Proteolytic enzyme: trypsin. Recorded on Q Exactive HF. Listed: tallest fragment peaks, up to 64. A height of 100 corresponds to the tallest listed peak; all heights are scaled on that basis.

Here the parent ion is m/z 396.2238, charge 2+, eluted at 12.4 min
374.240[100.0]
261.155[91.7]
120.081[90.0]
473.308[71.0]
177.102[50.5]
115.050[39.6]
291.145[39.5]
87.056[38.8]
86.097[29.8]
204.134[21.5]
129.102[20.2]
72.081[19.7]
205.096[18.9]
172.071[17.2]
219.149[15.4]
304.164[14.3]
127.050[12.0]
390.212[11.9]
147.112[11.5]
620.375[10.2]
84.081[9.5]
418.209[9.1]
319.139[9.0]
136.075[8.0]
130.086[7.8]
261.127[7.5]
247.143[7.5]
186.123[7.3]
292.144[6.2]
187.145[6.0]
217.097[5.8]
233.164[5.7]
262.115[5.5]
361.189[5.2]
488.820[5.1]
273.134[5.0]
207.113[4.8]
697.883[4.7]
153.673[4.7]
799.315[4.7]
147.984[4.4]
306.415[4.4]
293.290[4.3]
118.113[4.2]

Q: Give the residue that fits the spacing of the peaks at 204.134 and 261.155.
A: The peaks are 57.021 apart, matching glycine (G) with residue mass 57.021.

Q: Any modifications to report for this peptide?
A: None.

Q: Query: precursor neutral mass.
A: Mass (neutral) 790.433 Da, computed as (m/z − 1.00728) × 2.

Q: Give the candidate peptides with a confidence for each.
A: GGGFVLGGK
Reliability: 0.99
Close rivals: none close

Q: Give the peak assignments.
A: 147.112 is y1, 204.134 is y2, 261.155 is y3, 374.240 is y4, 473.308 is y5, 620.375 is y6, 115.050 is b2, 172.071 is b3, 319.139 is b4, 418.209 is b5, 129.102 is y1-H2O, 130.086 is y1-NH3, 186.123 is y2-H2O, 87.056 is a2, 291.145 is a4, 390.212 is a5, 177.102 is internal GF-CO, 205.096 is internal GF, 219.149 is internal FV-CO, 247.143 is internal FV, 304.164 is internal GFV, 361.189 is internal GGFV, 72.081 is immonium V, 84.081 is immonium K-NH3, 86.097 is immonium L/I, 120.081 is immonium F

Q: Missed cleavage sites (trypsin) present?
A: No missed cleavages.

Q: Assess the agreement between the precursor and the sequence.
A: Compared with the calculated m/z (396.2241), the error amounts to -0.9 ppm.